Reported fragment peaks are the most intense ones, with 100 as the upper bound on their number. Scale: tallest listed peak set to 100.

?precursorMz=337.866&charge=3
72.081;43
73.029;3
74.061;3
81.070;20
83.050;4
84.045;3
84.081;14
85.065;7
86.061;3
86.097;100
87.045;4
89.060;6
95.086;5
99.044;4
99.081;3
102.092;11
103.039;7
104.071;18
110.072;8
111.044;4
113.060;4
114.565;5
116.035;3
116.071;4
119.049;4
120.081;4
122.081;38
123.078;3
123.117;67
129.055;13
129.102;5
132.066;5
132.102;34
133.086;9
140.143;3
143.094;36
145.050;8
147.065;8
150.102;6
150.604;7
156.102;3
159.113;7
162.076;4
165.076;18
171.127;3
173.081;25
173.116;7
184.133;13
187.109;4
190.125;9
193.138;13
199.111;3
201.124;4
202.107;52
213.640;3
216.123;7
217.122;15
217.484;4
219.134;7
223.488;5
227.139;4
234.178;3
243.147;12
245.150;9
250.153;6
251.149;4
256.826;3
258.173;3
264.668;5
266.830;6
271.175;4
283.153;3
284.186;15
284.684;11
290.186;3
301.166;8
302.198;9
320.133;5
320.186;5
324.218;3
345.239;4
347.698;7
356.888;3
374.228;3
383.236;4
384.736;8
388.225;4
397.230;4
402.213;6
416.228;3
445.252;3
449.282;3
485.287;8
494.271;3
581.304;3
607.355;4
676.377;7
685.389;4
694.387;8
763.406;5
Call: KDHLLSVSL [0.99]
Modifications: none
Calculated monoisotopic mass: 1010.5760 Da
Explained intensity: 27%
Cleavages seen: 6 of 8
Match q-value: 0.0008
Organism: Homo sapiens
Neutral mass: 1010.576 Da
Labelled peaks:
132.10 → y1
219.13 → y2
384.74 → y7 2+
256.83 → y7 3+
494.27 → b4
607.36 → b5
694.39 → b6
347.70 → b6 2+
397.23 → b7 2+
201.12 → y2-H2O
676.38 → b6-H2O
388.23 → b7-H2O 2+
72.08 → imm. V
84.08 → imm. K-NH3
86.10 → imm. L/I
110.07 → imm. H

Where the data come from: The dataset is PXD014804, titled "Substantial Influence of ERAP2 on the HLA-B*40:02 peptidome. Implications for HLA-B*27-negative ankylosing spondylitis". The sample was taken from Homo sapiens. No digest: the peptides were measured without adding a protease. Precursors were fragmented using HCD; instrument: Q Exactive.